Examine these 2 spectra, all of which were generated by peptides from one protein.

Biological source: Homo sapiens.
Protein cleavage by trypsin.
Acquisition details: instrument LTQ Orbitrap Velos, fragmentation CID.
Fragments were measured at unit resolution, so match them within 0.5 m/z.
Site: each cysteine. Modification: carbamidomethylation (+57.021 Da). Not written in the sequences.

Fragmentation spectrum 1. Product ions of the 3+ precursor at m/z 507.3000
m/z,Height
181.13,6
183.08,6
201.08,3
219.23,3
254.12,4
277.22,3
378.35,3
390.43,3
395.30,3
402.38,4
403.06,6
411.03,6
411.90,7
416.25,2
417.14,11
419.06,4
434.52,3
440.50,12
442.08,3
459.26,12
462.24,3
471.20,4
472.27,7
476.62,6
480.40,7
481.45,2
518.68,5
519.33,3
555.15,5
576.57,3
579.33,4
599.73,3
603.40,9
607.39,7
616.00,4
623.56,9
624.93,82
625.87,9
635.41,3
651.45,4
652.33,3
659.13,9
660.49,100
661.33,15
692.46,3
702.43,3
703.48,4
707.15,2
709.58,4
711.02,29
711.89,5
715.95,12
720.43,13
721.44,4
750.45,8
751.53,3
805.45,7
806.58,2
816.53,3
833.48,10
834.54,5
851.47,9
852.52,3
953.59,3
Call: VTAPDVDLHLK[+8.0142]APK[+8.0142]
Confidence in the match: confident
Explained peaks:
- 183.08: b_2-H2O
- 201.08: b_2
- 254.12: b_3-H2O
- 411.90: y_7^2
- 417.14: y_11^3
- 459.26: y_4
- 576.57: y_10^2
- 624.93: y_11^2
- 660.49: y_12^2
- 709.58: y_6
- 711.02: y_13^2

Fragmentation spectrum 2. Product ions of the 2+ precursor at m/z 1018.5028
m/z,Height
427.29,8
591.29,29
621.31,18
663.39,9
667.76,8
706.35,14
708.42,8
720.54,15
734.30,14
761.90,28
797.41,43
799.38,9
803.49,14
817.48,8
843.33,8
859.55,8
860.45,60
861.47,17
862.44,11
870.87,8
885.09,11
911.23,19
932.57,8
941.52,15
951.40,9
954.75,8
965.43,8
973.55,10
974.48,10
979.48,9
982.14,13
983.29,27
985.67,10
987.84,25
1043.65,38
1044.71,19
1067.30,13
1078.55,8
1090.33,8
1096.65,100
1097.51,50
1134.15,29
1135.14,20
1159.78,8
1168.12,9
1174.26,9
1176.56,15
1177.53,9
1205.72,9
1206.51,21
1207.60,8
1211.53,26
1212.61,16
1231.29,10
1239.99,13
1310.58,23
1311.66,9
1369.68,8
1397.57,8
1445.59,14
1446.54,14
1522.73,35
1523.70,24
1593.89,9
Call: VDIDAPDVDVHGPDWHLK[+8.0142]
Confidence in the match: confident
Explained peaks:
- 591.29: y_4
- 706.35: y_5
- 708.42: b_7-H2O
- 761.90: y_13^2
- 797.41: y_14^2 or a_8
- 803.49: y_6
- 860.45: y_7
- 861.47: y_7 isotope
- 885.09: b_16^2
- 932.57: b_17-H2O^2
- 941.52: b_17^2
- 979.48: y_8-H2O
- 1078.55: y_9-H2O
- 1096.65: y_9
- 1097.51: y_9 isotope
- 1176.56: b_11
- 1177.53: b_11 isotope
- 1211.53: y_10
- 1212.61: y_10 isotope
- 1310.58: y_11
- 1311.66: y_11 isotope
- 1445.59: b_14
- 1446.54: b_14 isotope
- 1522.73: y_13
- 1523.70: y_13 isotope
- 1593.89: y_14

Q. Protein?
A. Neuroblast differentiation-associated protein AHNAK (AHNAK, Q09666).